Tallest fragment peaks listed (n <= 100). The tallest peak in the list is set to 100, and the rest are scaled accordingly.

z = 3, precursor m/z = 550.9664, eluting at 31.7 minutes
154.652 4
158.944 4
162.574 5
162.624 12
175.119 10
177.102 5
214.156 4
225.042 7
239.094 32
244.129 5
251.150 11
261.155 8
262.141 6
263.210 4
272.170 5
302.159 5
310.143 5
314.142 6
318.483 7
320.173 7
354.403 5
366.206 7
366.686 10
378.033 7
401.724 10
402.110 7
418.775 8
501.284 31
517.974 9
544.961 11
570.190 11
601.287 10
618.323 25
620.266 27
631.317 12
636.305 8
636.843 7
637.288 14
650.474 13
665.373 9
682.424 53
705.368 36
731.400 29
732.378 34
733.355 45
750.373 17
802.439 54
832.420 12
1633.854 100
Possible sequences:
1. QLHEELVALDKNNK [secure, 99%]
Molecular formula: C71H119N21O24; Intensity explained: 49%; Bond coverage: 8 of 13
Peaks accounted for: 261.155 = y2, 618.323 = y5, 731.400 = y6, 366.206 = y6²⁺, 802.439 = y7, 401.724 = y7²⁺, 636.843 = y11²⁺, 705.368 = y12²⁺, 637.288 = b5, 750.373 = b6, 244.129 = y2-NH3, 601.287 = y5-NH3, 620.266 = b5-NH3, 310.143 = b5-H2O²⁺, 732.378 = b6-H2O, 733.355 = b6-NH3, 366.686 = b6-H2O²⁺, 832.420 = b7-NH3, 214.156 = a2, 544.961 = parent-H2O³⁺, 251.150 = int(LH)

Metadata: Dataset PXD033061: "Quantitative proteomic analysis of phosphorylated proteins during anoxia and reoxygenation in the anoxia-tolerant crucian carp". The sample derives from Carassius carassius. The sample: material: brain; extract: phosphopeptides (TiO2 enrichment). The proteins underwent trypsin digestion. Measured on Q Exactive.